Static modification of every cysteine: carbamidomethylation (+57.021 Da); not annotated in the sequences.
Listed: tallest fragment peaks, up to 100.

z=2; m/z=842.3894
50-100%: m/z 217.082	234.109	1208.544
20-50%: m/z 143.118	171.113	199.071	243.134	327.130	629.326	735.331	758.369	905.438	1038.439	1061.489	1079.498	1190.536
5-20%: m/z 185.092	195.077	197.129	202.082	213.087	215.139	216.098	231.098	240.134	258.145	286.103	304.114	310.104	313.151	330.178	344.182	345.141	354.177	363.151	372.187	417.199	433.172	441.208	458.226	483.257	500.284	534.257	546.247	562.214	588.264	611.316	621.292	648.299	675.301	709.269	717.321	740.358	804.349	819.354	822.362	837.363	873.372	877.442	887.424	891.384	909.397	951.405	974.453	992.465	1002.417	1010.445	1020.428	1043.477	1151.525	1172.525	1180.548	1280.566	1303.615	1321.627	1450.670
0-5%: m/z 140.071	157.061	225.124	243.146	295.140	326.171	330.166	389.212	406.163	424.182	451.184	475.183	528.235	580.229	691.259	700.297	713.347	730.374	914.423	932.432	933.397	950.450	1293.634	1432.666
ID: AVSNKEEFSSEIETN (near certain)
Modified residues: none
Chemical formula: C70H110N18O30
Precursor mass error: +0.4 ppm
Source protein: Protein disulfide-isomerase (pdi-3, G5ED07)
Location: 289-303
Species: Caenorhabditis elegans
Observed mass: 1682.764 Da
Stretches of unproven order: A1-V2, T14-N15
Labelled peaks:
y2: 234.109
y3: 363.151
b2: 171.113
b3: 258.145
b4: 372.187
b5: 500.284
b6: 629.326
b7: 758.369
b8: 905.438
b9: 992.465
b10: 1079.498
b11: 1208.544
b12: 1321.627
b13: 1450.670
y2-H2O: 216.098
y2-NH3: 217.082
y3-H2O: 345.141
y4-H2O: 458.226
b3-H2O: 240.134
b4-H2O: 354.177
b5-NH3: 483.257
b6-H2O: 611.316
b7-H2O: 740.358
b8-H2O: 887.424
b9-H2O: 974.453
b10-H2O: 1061.489
b11-H2O: 1190.536
b12-H2O: 1303.615
b13-H2O: 1432.666
b13-NH3 2+: 717.321
a2: 143.118
a7: 730.374
a8: 877.442
a11: 1180.548
a12: 1293.634
internal SN: 202.082
internal ET-H2O: 213.087
internal EI-CO: 215.139
internal EI-H2O: 225.124
internal ET: 231.098
internal EI: 243.134
internal NK: 243.146
internal SSE-H2O: 286.103
internal SSE: 304.114
internal IET-H2O: 326.171
internal SEI: 330.166
internal SNK: 330.178
internal IET: 344.182
internal EEF: 406.163
internal SSEI: 417.199
internal EFSS: 451.184
internal KEEF: 534.257

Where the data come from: Taxonomy: Caenorhabditis elegans. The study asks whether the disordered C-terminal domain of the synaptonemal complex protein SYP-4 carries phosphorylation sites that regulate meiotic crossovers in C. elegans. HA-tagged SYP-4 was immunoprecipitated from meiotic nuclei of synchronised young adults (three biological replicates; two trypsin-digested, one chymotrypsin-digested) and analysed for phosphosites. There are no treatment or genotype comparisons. Enzyme: chymotrypsin.